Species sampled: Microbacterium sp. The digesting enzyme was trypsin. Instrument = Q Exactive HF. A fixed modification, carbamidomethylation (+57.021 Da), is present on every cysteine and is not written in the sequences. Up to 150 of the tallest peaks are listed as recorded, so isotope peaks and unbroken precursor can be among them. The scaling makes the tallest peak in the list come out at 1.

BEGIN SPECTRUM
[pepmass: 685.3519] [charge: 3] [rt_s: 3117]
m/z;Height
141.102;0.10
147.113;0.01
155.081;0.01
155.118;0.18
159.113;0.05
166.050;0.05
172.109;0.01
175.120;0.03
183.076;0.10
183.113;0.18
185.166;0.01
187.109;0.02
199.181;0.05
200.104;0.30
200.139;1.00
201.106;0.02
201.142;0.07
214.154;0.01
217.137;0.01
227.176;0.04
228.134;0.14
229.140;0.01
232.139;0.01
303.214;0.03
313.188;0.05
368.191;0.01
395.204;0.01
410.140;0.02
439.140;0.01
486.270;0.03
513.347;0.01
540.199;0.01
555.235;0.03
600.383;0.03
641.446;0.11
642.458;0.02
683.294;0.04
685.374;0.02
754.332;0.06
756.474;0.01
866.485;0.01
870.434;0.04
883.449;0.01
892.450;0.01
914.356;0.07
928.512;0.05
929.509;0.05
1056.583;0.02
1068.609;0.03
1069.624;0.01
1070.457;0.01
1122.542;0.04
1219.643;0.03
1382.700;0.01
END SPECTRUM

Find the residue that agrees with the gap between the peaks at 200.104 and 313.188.
The gap comes to 113.084. The residue that fits is leucine or isoleucine (L/I), residue mass 113.084.

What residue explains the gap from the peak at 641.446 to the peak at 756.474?
The residue mass of aspartate (D) is 115.027, which matches the gap of 115.028.

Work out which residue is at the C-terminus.
Lysine, K.

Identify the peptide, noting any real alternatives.
AQIIMDYYQGDDPLKRK
Match probability: 0.99

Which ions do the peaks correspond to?
147.113 → y1
172.109 → a2
183.076 → b2-NH3
200.104 → b2
201.106 → b2+i
303.214 → y2
313.188 → b3
410.140 → MDY internal
641.446 → y5
756.474 → y6
1056.583 → y9
1219.643 → y10
1382.700 → y11

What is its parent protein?
Class 1b ribonucleoside-diphosphate reductase subunit beta (nrdF, A0ACD4B3N1, Microbacterium maritypicum), residues 141 to 157.